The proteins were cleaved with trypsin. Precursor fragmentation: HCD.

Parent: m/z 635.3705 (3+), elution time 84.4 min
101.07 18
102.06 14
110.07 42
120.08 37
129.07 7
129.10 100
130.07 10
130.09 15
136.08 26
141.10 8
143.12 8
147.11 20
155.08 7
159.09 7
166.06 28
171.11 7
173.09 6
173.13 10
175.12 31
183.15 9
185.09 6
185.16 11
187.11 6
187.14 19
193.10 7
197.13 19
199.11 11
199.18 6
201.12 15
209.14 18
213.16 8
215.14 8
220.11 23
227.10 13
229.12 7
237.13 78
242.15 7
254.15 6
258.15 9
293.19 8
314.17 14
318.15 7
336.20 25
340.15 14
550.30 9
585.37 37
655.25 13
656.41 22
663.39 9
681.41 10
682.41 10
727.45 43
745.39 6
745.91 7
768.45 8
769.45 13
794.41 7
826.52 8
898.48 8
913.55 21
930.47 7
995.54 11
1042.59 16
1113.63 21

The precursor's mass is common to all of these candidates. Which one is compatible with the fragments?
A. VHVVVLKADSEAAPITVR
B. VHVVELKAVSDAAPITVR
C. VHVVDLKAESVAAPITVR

Best fit: C
Matched b and y ion counts: 7 for A, 8 for B and 12 for C.

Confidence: firm, 99%
Annotated peaks: {"237.13": "b2", "727.45": "y7", "110.07": "imm(H)", "585.37": "y5", "175.12": "y1", "336.20": "b3", "656.41": "y6", "913.55": "y9", "1113.63": "y11", "209.14": "a2", "1042.59": "y10", "314.17": "int(VVD)", "102.06": "imm(E)", "663.39": "b6", "258.15": "int(SVA)", "550.30": "b5", "293.19": "y5^2+", "242.15": "int(VAA)"}